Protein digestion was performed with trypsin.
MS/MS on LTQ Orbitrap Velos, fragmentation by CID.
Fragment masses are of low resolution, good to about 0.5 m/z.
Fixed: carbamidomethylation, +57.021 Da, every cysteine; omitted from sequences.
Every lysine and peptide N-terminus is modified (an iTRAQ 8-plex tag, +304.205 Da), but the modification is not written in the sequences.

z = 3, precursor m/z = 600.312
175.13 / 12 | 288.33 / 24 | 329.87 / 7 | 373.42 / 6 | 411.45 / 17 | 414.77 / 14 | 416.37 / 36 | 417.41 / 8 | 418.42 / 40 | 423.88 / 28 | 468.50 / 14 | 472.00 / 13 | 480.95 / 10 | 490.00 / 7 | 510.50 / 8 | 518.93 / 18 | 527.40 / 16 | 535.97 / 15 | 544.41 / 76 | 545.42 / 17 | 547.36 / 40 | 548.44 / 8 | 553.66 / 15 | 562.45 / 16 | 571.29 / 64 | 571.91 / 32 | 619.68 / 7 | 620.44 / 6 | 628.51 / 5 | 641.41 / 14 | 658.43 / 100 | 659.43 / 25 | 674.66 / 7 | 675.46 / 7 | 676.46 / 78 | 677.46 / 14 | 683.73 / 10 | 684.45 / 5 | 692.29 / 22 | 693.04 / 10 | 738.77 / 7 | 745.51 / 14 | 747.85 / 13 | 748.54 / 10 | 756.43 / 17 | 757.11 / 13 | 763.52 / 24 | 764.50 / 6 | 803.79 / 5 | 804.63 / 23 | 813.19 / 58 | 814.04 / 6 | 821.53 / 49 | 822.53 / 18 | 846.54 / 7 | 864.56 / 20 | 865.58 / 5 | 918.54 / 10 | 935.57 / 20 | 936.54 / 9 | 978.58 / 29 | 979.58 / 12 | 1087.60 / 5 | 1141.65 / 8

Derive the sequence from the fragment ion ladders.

The neutral mass of the precursor (m/z 600.312, 3+) is 1797.914 Da.

y series | from C-terminus | start H2O + H+ (19.018):
y1 175.13: +156.11 = R
y2 288.33: +113.20 = L/I
y3 416.37: +128.04 = Q
y4 544.41: +128.04 = Q
y5 658.43: +114.02 = N
y6 821.53: +163.10 = Y
y7 935.57: +114.04 = N
Last y -> MH+ (whole peptide): 863.35 = a gap, left open

b ladder, starting at 1.007 for a proton, read from the N-terminus:
b1 418.42: +417.41 = L/I with the terminal +304.21
b2 547.36: +128.94 = E
b3 676.46: +129.10 = E
b4 763.52: +87.06 = S
b5 864.56: +101.04 = T
b6 978.58: +114.02 = N
b7 1141.65: +163.07 = Y

LEESTNYNQQLR, calculated mass 1797.916 Da, is the peptide that was matched. These steps cannot tell L from I.

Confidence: 99%
Annotated peaks: y1 = 175.13; y2 = 288.33; y5++ = 329.87; y6++ = 411.45; y3 = 416.37; y3 M+1 = 417.41; b1 = 418.42; y7++ = 468.50; b6-H2O++ = 480.95; b6++ = 490.00; y8++ = 518.93; y4-NH3 = 527.40; y4 = 544.41; y4 M+1 = 545.42; b2 = 547.36; b2 M+1 = 548.44; y9++ or b7-H2O++ = 562.45; b7++ = 571.29; b8++ = 628.51; y5-NH3 = 641.41; y5 = 658.43; y5 M+1 = 659.43; b3 = 676.46; b3 M+1 = 677.46; b9++ = 692.29; b4-H2O = 745.51; b10++ = 756.43; b4 = 763.52; b4 M+1 = 764.50; b11++ = 813.19; y6 = 821.53; y6 M+1 = 822.53; b5-H2O = 846.54; b5 = 864.56; b5 M+1 = 865.58; y7-NH3 = 918.54; y7 = 935.57; y7 M+1 = 936.54; b6 = 978.58; b6 M+1 = 979.58; b7 = 1141.65